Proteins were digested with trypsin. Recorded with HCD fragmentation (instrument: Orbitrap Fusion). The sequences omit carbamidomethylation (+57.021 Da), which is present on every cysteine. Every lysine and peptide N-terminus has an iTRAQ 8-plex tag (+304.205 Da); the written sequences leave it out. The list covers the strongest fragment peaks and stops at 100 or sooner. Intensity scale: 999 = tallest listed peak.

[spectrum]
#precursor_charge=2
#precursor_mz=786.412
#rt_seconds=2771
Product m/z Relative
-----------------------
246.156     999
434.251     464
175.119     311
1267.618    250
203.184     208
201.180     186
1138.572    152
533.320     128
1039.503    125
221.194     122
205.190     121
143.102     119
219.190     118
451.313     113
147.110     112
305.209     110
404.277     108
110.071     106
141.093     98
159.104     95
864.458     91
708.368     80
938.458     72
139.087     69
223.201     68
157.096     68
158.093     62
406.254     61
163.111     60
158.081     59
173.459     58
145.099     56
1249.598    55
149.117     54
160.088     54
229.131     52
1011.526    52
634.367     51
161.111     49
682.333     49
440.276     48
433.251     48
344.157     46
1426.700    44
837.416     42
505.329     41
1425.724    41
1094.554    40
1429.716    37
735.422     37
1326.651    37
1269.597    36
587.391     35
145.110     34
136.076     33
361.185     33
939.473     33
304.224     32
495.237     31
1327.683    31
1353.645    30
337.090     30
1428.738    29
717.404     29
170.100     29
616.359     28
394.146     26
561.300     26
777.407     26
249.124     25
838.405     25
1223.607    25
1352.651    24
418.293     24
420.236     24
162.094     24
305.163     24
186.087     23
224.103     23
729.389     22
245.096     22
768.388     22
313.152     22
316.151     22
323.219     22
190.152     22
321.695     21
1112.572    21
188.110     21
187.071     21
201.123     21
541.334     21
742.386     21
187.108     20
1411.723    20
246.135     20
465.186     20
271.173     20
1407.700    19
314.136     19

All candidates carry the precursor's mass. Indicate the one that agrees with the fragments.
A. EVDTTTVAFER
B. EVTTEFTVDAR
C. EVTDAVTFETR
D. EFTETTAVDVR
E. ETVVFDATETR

Answer: B, EVTTEFTVDAR.

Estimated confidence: very high
Fragment assignments:
- y1, 175.12
- y2, 246.16
- y3, 361.19
- y5, 561.30
- y6, 708.37
- y7, 837.42
- y8, 938.46
- y9, 1039.50
- y10, 1138.57
- b1, 434.25
- b2, 533.32
- b3, 634.37
- b4, 735.42
- b5, 864.46
- b6, 1011.53
- b7, 1112.57
- b9, 1326.65
- y1-NH3, 158.09
- y2-NH3, 229.13
- y3-NH3, 344.16
- b3-H2O, 616.36
- b4-H2O, 717.40
- b7-H2O, 1094.55
- a1, 406.25
- a2, 505.33
- parent-H2O 2+, 777.41
- int DA, 187.07
- int VT, 201.12
- int FT, 249.12
- int TVD, 316.15